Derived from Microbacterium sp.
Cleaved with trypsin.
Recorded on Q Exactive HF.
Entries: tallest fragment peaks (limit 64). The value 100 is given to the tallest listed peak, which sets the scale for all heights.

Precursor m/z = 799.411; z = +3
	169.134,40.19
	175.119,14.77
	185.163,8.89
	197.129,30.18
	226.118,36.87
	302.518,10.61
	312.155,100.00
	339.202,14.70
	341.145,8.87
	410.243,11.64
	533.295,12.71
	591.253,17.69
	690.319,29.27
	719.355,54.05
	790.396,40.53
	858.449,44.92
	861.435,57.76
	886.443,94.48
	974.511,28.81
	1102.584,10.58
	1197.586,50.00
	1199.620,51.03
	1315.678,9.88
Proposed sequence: FRDGDVPVPVDPGALAAGESEAVK
Confidence: 90%
Close rivals: none close
Elemental formula: C105H166N28O36
Order not shown by the fragments: F1-D5, P7-V8, P9-D11, G13-A14, G18-E19, S20-K24
What each peak is: 312.155 -> int. DVP, 886.443 -> b8, 861.435 -> y9, 719.355 -> y7, 1199.620 -> y13, 1197.586 -> b11, 858.449 -> a8, 790.396 -> y8, 169.134 -> int. VP-CO, 226.118 -> int. PGA, 197.129 -> int. VP, 690.319 -> b6, 974.511 -> y10, 591.253 -> b5, 339.202 -> int. PGAL, 533.295 -> y5, 410.243 -> int. PGALA, 1102.584 -> y12, 341.145 -> int. DPGA